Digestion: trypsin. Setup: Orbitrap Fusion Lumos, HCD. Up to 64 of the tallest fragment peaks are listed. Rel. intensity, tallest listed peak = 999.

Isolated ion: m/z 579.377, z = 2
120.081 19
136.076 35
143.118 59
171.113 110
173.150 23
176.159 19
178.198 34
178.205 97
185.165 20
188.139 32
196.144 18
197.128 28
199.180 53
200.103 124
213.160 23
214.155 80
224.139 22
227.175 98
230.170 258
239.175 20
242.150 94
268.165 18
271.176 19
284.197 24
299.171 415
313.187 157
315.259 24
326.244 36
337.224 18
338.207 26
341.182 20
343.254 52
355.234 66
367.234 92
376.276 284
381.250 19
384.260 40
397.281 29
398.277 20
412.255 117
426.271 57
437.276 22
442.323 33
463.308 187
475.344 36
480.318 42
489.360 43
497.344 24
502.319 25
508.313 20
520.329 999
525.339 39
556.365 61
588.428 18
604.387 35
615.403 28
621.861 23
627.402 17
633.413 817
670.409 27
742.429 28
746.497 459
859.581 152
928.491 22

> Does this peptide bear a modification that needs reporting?
Yes. What should be reported: a TMT 6/10/11-plex tag on K9.

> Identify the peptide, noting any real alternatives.
#1 VAQLLIGSK(tmt) (confidence 99%)

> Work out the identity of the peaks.
a2+	143.118
b2+	171.113
internal-LL-CO	199.180
internal-AQ	200.103
internal-QL-CO	214.155
internal-LL	227.175
tag ion	230.170
internal-QL	242.150
a3+	271.176
internal-LIG	284.197
b3+	299.171
internal-AQL	313.187
internal-QLL	355.234
y1+	376.276
a4+	384.260
internal-LLIG	397.281
b4+	412.255
internal-AQLL	426.271
y2+	463.308
a5+	497.344
y3-H2O+	502.319
b5-NH3+	508.313
y3+	520.329
b5+	525.339
y4-H2O+	615.403
y4+	633.413
y5+	746.497
y6+	859.581

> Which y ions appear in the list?
y1, y2, y3, y4, y5 and y6.

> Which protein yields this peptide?
Gasdermin-D (Gsdmd, Q9D8T2), residues 219 to 227.

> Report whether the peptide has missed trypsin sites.
Zero.